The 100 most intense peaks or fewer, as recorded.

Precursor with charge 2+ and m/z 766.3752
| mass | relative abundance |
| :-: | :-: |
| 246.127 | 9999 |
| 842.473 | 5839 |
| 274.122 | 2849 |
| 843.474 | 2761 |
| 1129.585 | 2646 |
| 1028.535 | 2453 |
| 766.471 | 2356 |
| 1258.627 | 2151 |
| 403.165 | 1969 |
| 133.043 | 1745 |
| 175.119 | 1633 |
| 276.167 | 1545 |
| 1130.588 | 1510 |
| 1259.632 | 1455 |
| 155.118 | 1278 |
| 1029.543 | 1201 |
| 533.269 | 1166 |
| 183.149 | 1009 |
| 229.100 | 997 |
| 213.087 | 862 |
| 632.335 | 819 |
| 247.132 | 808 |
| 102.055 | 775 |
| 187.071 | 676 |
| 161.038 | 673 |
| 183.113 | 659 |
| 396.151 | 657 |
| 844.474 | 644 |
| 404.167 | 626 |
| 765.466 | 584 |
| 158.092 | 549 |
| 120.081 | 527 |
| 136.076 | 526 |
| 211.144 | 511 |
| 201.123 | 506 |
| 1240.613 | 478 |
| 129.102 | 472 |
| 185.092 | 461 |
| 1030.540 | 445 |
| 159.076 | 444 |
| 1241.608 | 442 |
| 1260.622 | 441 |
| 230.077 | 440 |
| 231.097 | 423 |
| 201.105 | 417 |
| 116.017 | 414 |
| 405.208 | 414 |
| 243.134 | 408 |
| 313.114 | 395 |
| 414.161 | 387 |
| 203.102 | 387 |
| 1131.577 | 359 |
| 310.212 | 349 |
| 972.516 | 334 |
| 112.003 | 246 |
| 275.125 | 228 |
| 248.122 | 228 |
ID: C[+57.0215]LETGEPIVQETR (prob. 0.99)
PTMs: carbamidomethylation on C1 | Monoisotopic mass: 1530.7348 Da | Precursor mass error: +0.7 ppm | Explained intensity: 80% | Observed mass: 1530.736 Da
Fragment ions: 246.127 -> a2+; 842.473 -> y7+; 274.122 -> b2+; 843.474 -> y7+ M+1; 1129.585 -> y10+; 1028.535 -> y9+; 1258.627 -> y11+; 403.165 -> b3+; 133.043 -> a1+; 175.119 -> y1+; 276.167 -> y2+; 1130.588 -> y10+ M+1; 1259.632 -> y11+ M+1; 1029.543 -> y9+ M+1; 533.269 -> y4+; 183.149 -> int PI-CO; 213.087 -> int ET-H2O; 632.335 -> y5+; 247.132 -> a2+ M+1; 102.055 -> immonium E; 187.071 -> int GE; 844.474 -> y7+ M+2; 404.167 -> b3+ M+1; 158.092 -> y1-NH3+; 211.144 -> int PI; 1240.613 -> y11-H2O+; 1030.540 -> y9+ M+2; 159.076 -> int TG; 1241.608 -> y11-H2O+ M+1; 231.097 -> int ET; 405.208 -> y3+; 243.134 -> int LE; 203.102 -> int ET-CO; 310.212 -> int PIV; 275.125 -> b2+ M+1

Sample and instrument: The analysed material came from Synechococcus elongatus PCC 7942 = FACHB-805. Sample conditions: strain: PCC 7942; material: isolated thylakoid membranes; genotype: wild type; medium: BG11; treatment: growth light (40 µmol photons m-2 s-1); time: 14 days. The protease used was trypsin. What were the spectra measured on? Q Exactive.